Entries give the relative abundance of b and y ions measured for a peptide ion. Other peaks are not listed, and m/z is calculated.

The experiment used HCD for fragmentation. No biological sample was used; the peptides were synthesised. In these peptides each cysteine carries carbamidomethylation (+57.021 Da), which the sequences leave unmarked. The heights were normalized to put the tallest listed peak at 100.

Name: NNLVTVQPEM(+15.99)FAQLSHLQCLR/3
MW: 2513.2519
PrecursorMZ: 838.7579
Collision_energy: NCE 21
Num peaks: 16
175.1190 2 y(1)
229.0931 39 b(2)
342.1772 69 b(3)
441.2456 36 b(4)
542.2933 11 b(5)
641.3617 6 b(6)
769.4203 5 b(7)
826.4352 3 y(6)
873.4267 48 y(14)^2+
913.4487 2 b(16)^2+
913.4672 2 y(7)
937.4560 47 y(15)^2+
986.9902 24 y(16)^2+
1037.5140 100 y(17)^2+
1087.0482 56 y(18)^2+
1143.5903 14 y(19)^2+

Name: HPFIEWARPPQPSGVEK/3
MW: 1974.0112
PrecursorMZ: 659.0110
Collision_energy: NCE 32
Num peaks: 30
147.1128 32 y(1)
235.1190 100 b(2)
276.1554 21 y(2)
375.2238 4 y(3)
382.1874 5 b(3)
432.2453 8 y(4)
469.7507 8 y(9)^2+
519.2694 5 b(8)^2+
519.2773 5 y(5)
583.3198 10 y(11)^2+
616.3222 28 b(10)^2+
616.3301 28 y(6)
624.3140 3 b(5)
676.3595 25 y(12)^2+
680.3515 6 b(11)^2+
740.8808 26 y(13)^2+
797.4229 45 y(14)^2+
800.9046 7 b(14)^2+
841.4414 27 y(8)
850.4388 6 b(15)^2+
870.9570 36 y(15)^2+
914.9601 11 b(16)^2+
919.4834 39 y(16)^2+
938.4942 26 y(9)
1037.5316 3 b(8)
1094.5953 6 y(10)
1165.6324 10 y(11)
1351.7117 6 y(12)
1480.7543 6 y(13)
1593.8384 3 y(14)

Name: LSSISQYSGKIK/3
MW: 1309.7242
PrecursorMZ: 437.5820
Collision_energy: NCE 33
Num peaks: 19
147.1128 16 y(1)
201.1234 42 b(2)
260.1969 15 y(2)
266.6763 2 y(5)^2+
288.1554 12 b(3)
348.2080 2 y(6)^2+
388.2918 7 y(3)
401.2395 3 b(4)
412.2372 2 y(7)^2+
445.3133 26 y(4)
455.7533 15 y(8)^2+
512.2953 6 y(9)^2+
532.3453 60 y(5)
555.8113 5 y(10)^2+
599.3273 9 y(11)^2+
695.4086 73 y(6)
823.4672 18 y(7)
910.4993 100 y(8)
1023.5833 5 y(9)

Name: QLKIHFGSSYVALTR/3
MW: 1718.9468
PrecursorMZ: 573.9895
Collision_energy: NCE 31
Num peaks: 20
175.1190 18 y(1)
242.1499 6 b(2)
276.1666 11 y(2)
389.2507 24 y(3)
460.2878 100 y(4)
499.7745 3 b(9)^2+
550.7904 5 y(10)^2+
559.3562 70 y(5)
619.3198 17 y(11)^2+
620.3879 4 b(5)
630.8404 4 b(11)^2+
666.3589 2 b(12)^2+
675.8619 5 y(12)^2+
722.9010 62 b(13)^2+
739.9094 24 y(13)^2+
796.4514 3 y(14)^2+
809.4516 22 y(7)
896.4836 18 y(8)
953.5051 44 y(9)
1100.5735 13 y(10)

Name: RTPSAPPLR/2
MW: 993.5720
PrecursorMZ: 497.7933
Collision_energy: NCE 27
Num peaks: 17
175.1190 100 y(1)
258.1561 19 b(2)
305.6690 26 b(6)^2+
354.1954 11 b(7)^2+
369.2189 20 y(7)^2+
385.2558 1 y(3)
410.7374 4 b(8)^2+
419.7427 4 y(8)^2+
442.2408 3 b(4)
482.3085 14 y(4)
513.2780 50 b(5)
553.3456 5 y(5)
610.3307 6 b(6)
640.3777 3 y(6)
737.4304 38 y(7)
820.4676 50 b(8)
838.4781 38 y(8)